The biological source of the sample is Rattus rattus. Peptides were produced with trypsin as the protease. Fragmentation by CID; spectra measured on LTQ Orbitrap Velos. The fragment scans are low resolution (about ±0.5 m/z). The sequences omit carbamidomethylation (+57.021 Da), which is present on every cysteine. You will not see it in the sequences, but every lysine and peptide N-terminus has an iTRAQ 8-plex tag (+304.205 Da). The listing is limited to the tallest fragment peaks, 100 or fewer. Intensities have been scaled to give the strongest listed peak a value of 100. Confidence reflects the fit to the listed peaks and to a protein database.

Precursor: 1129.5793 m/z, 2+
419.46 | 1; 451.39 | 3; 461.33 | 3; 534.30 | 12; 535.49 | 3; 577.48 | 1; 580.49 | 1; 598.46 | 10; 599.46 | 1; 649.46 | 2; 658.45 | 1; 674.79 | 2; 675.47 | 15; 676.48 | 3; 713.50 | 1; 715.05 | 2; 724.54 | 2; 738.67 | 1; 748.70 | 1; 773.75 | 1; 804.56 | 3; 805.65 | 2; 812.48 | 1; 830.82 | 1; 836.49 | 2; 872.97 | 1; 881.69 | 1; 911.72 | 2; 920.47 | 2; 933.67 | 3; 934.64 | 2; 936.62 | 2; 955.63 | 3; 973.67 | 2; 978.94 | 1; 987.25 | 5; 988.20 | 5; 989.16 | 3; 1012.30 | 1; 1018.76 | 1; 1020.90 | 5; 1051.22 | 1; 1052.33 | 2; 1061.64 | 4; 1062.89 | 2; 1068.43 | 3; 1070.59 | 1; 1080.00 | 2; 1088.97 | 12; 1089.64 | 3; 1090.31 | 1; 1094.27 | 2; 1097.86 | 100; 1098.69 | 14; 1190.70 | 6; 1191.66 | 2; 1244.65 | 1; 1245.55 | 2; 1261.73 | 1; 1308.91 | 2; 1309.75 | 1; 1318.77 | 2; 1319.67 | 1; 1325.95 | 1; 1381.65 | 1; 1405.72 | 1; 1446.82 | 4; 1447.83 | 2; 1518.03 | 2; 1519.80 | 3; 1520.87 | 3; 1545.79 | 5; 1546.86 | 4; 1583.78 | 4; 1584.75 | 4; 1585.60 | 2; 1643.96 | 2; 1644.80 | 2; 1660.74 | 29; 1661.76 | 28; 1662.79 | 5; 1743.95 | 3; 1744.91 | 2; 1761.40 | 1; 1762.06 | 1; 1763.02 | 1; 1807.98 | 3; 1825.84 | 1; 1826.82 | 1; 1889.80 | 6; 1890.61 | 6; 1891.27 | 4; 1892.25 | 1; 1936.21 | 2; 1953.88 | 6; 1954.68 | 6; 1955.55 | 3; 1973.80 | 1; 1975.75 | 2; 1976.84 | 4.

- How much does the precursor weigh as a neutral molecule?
  Applying (m/z − 1.00728) × 2 yields 2257.144 Da.

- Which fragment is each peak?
  451.39 → y1 +K
598.46 → y2 +M[Oxidation]
1583.78 → y10
461.33 → b1 +R
675.47 → b3 +VD
804.56 → b4 +E
933.67 → b5 +E
1061.64 → b6 +Q
1190.70 → b7 +E
1318.77 → b8 +Q
1446.82 → b9 +Q
1545.79 → b10 +V
1660.74 → b11 +D
1807.98 → b12 +M[Oxidation]
599.46 → y2 isotope
676.48 → b3 isotope
1191.66 → b7 isotope
1319.67 → b8 isotope
1447.83 → b9 isotope
1546.86 → b10 isotope
1584.75 → y10 isotope
1661.76 → b11 isotope

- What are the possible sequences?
  RVDEEQEQQVDM[Oxidation]K
Reliability: confident
Lower-ranked matches: none close

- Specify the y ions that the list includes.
  y1, y2 and y10.